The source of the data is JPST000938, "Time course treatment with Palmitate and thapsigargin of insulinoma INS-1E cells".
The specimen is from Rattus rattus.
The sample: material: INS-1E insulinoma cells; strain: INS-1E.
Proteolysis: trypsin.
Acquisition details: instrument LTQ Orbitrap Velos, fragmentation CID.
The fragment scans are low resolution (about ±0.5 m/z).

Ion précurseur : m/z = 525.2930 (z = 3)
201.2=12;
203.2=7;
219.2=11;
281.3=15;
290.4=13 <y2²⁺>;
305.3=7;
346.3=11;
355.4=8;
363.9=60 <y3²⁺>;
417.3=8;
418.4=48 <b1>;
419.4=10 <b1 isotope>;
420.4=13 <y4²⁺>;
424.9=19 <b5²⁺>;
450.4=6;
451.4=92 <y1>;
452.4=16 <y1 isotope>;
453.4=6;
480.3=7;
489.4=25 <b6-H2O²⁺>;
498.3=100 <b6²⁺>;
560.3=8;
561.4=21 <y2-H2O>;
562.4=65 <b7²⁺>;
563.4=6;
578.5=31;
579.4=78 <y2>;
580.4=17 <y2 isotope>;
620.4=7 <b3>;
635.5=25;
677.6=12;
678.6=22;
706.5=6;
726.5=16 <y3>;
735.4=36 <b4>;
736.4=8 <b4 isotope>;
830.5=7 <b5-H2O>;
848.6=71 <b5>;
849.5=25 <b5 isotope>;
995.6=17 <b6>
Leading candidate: [iTRAQ8plex]-ISDDLM[Oxidation]QK[iTRAQ8plex] - secure, 99%
Formula: C53[13C]14H116N16[15N]2O22S; Monoisotopic mass: 1572.8643 Da; Precursor error: -4.5 ppm; Cleavages seen: 6 of 7; Source protein: 26S proteasome non-ATPase regulatory subunit 3 (Psmd3, A6HIT6)